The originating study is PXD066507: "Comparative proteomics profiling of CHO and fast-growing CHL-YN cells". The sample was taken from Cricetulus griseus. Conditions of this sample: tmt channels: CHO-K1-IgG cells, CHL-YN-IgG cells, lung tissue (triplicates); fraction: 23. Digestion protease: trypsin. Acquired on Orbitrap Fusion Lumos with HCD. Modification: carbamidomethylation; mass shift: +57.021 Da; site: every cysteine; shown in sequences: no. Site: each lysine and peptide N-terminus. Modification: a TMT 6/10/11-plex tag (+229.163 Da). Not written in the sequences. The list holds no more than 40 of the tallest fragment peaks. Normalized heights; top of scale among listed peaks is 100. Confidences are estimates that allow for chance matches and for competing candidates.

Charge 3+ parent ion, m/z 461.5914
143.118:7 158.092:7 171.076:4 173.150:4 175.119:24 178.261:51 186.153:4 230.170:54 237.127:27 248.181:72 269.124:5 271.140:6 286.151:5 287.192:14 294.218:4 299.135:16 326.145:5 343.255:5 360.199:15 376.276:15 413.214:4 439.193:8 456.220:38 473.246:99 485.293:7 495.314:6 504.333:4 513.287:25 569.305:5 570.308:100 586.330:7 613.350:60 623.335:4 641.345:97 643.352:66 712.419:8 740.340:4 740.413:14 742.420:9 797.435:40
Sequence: GPEGAVGLP[Oxidation]GQR [probable, 90%]
Molecular formula: C56[13C]4H100N17[15N]O19; Share of listed intensity explained: 78%; Protein: Collagen, type IV, alpha 4 (LOC100756006, A0A8C2N1Z7); Position in protein: 1382-1393; Taxon: Cricetulus griseus; Neutral mass: 1381.752 Da; Residues the ladder does not order: P2-E3, G10-Q11
Assigned peaks: b4+ (570.308), y4+ (473.246), b5+ (641.345), y6+ (643.352), a5+ (613.350), intact tag (230.170), b7+ (797.435), y4-NH3+ (456.220), y4++ (237.127), b3+ (513.287), y1+ (175.119), internal P[Oxidation]GQ (299.135), y3+ (360.199), b1+ (287.192), b6+ (740.413), y7+ (742.420), a6+ (712.419), y5+ (586.330), a3+ (485.293), y1-NH3+ (158.092), y2-NH3+ (286.151), y5-NH3+ (569.305), internal P[Oxidation]G (171.076), b5-H2O+ (623.335)